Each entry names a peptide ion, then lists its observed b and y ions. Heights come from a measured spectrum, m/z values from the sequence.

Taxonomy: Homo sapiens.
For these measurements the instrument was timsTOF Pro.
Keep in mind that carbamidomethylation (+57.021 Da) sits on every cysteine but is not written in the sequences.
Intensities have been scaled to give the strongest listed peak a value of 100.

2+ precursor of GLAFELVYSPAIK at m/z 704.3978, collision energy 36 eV
242.150 100 b3
428.287 60 y4
515.319 61 y5
518.261 67 b5
631.345 37 b6
678.382 44 y6
730.413 48 b7
777.451 61 y7
890.535 24 y8
980.509 22 b9
1019.577 23 y9
1148.599 42 b11
1166.646 41 y10

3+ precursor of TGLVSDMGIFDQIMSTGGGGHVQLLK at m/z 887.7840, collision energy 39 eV
371.229 50 b4
458.261 71 b5
573.288 55 b6
577.320 100 y12^2
704.328 32 b7
761.350 25 b8
894.459 81 y17^2
908.531 30 y9
965.553 50 y10
979.512 52 y19^2
1045.032 54 y20^2
1066.600 6 y11
1102.546 45 y21^2
1136.529 38 b11
1146.062 40 y22^2
1153.632 59 y12
1195.596 54 y23^2
1284.673 46 y13

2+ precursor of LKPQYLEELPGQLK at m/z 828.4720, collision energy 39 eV
445.277 55 y4
542.330 71 y5
655.414 27 y6
743.445 60 b6
784.456 100 y7
913.499 41 y8
1001.530 32 b8
1026.583 50 y9
1114.614 22 b9
1189.646 41 y10
1268.688 39 b11
1414.758 49 y12

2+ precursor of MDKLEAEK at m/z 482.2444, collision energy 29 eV
276.155 42 y2
347.193 69 y3
589.319 95 y5
617.296 35 b5
717.414 89 y6
817.376 55 b7
832.441 100 y7

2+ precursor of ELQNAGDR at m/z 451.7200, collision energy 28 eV
243.134 100 b2
347.167 66 y3
371.193 67 b3
418.204 50 y4
532.247 64 y5
660.306 70 y6
773.390 66 y7

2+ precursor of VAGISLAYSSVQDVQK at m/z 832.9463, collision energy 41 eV
228.134 69 b3
341.218 39 b4
428.250 77 b5
489.267 49 y4
541.334 26 b6
612.372 41 b7
617.325 57 y5
716.394 38 y6
775.435 65 b8
803.426 100 y7
890.458 57 y8
949.499 36 b10
1053.521 43 y9
1124.558 26 y10
1237.642 28 y11
1324.674 67 y12